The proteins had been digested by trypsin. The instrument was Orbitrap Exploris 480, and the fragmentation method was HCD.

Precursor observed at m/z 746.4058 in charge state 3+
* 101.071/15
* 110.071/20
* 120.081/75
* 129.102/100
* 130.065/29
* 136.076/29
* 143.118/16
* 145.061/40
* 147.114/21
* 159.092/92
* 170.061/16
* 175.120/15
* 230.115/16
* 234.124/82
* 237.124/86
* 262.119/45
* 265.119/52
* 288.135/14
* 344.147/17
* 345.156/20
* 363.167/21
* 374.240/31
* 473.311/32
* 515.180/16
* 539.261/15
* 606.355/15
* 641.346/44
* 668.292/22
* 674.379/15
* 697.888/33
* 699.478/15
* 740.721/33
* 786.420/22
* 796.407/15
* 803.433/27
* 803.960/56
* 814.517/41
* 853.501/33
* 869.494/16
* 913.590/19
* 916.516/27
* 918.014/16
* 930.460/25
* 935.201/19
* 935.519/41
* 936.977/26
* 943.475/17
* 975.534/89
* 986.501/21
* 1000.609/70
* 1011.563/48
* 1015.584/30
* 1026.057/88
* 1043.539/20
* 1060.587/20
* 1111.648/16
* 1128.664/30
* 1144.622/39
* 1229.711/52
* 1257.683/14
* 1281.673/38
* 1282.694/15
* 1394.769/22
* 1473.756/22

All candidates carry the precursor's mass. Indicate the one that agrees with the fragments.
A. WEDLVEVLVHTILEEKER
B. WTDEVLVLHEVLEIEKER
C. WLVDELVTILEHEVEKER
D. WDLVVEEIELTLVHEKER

Select B (WTDEVLVLHEVLEIEKER).

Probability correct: 0.99
Identified fragments: W immonium 159.092; y16 2+ 975.534; y17 2+ 1026.057; y13 2+ 803.960; y10 2+ 641.346; y9 1144.622; y10 1281.673; y14 2+ 853.501; prec-NH3 3+ 740.721; y11 2+ 697.888; y8 1015.584; y7 916.516; y6 803.433; y11 1394.769; H immonium 110.071; internal-DEV 344.147; y15 2+ 918.014; y5 674.379; y1 175.120; b2 288.135
Apparently also in the isolation window: NFTQSVDLIVNLK, 2+, precursor 745.92. Ions: y1 147.114; b2 262.119; b3 363.167; y3 374.240; y4 473.311; y6 699.478; y9 1000.609; y10 1128.664; y11 1229.711